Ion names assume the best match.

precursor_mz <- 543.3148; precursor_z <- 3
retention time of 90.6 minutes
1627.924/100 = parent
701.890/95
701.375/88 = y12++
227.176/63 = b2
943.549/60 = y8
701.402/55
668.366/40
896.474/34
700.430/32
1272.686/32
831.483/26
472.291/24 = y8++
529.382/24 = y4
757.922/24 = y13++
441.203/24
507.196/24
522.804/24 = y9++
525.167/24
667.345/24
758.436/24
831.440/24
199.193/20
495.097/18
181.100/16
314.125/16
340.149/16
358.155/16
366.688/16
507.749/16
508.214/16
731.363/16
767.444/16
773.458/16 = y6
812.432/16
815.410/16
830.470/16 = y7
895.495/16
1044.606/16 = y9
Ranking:
1. LIEEVTIGEDKLLR, 99%
Theoretical neutral mass: 1626.9192 Da | Precursor error: +2.0 ppm | Cleavages seen: 7 of 13 | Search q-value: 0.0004 | Neutral mass: 1626.923 Da | Residues whose order the peaks leave open: E3-V5, E9-D10, K11-R14

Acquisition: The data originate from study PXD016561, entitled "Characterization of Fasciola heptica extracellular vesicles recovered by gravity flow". The specimen is from Fasciola hepatica. enzyme=trypsin.